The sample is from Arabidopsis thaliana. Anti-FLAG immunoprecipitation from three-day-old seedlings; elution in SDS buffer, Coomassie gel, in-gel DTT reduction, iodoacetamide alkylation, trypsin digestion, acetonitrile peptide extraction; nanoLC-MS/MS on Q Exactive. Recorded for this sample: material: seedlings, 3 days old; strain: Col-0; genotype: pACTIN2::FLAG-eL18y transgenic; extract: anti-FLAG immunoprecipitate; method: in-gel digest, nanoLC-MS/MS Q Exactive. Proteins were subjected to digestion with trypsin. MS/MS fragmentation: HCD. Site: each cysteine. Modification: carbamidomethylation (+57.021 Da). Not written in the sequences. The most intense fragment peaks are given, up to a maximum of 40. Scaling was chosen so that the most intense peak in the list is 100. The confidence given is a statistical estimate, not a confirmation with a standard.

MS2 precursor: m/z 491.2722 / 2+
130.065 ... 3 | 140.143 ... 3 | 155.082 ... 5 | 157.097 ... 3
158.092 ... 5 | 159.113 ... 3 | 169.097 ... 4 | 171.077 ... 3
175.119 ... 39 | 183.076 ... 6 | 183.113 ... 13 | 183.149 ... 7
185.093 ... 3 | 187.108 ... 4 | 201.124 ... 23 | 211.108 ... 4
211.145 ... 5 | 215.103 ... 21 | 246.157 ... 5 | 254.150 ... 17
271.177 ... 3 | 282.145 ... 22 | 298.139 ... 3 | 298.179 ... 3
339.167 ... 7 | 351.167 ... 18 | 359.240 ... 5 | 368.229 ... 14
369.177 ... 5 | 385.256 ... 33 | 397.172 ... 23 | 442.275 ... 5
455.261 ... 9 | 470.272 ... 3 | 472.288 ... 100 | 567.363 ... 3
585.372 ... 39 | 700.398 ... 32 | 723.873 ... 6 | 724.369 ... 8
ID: [Gln->pyro-Glu]-QAVDISPLR
Estimated confidence: 0.99
Not ruled out: none in contention
Modifications: cyclisation to pyroglutamate on the N-terminus | Bond coverage: 6 of 8 | Precursor neutral mass: 980.530 Da | Order taken from the database: Q1-A2, P7-L8
Peak identities:
- a2, 155.082
- internal SP-CO, 157.097
- y1-NH3, 158.092
- y1, 175.119
- b2, 183.076
- internal IS-H2O, 183.113
- internal PL-CO, 183.149
- internal SP, 185.093
- internal VD-CO, 187.108
- internal IS, 201.124
- internal PL, 211.145
- internal VD, 215.103
- a3, 254.150
- y2-NH3, 271.177
- b3, 282.145
- internal ISP, 298.179
- y3-NH3, 368.229
- a4, 369.177
- y3, 385.256
- b4, 397.172
- y4-NH3, 455.261
- y4, 472.288
- y5-H2O, 567.363
- y5, 585.372
- y6, 700.398